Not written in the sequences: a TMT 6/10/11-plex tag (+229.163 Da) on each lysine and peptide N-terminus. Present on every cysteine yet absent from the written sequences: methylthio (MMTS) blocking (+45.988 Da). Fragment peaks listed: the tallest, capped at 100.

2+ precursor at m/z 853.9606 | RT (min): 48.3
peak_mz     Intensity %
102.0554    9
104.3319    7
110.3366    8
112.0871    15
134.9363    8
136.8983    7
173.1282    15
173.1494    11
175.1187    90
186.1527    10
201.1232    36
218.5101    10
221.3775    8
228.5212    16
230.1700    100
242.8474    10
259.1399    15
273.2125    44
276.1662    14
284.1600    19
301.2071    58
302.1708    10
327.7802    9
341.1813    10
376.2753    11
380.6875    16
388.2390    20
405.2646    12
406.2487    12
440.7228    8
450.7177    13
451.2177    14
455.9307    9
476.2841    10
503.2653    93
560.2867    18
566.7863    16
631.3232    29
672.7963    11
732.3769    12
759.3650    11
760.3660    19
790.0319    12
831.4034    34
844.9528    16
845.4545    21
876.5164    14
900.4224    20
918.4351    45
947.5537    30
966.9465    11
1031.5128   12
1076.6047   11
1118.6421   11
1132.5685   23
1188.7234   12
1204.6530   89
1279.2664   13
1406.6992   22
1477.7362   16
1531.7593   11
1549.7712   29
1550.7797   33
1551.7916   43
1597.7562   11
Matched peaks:
175.12 y1
276.17 y2
476.28 y4
876.52 y8
947.55 y9
1204.65 y12
1406.70 y14
301.21 b1
388.24 b2
503.27 b3
560.29 b4
631.32 b5
760.37 b6
831.40 b7
918.44 b8
1031.51 b9
1132.57 b10
259.14 y2-NH3
900.42 b8-H2O
273.21 a1
732.38 a6
844.95 precursor-H2O^2
173.13 internal SI-CO
201.12 internal SI
284.16 internal SIT-H2O
302.17 internal SIT
102.06 immonium E
112.09 immonium R-NH3
230.17 whole tag
845.45 precursor-H2O^2 13C
Peptide candidates:
1. ASN[+0.9840]GAEASITVTVTR (high)
Elemental formula: C68[13C]4H124N19[15N]O27
Explained intensity: 67%
Cleavages seen: 13 of 14
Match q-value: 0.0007
Organism: Oryctolagus cuniculus
Residues the ladder does not order: T12-V13

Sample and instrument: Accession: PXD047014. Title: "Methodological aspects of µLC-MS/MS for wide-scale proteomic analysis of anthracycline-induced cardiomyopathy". The sample was taken from Oryctolagus cuniculus. Experimental condition: strain: New Zealand White; material: left ventricular myocardium; tmt channels: daunorubicin-treated and saline control, 3 animals each. Digest: trypsin. Data were collected with HCD fragmentation on Q Exactive.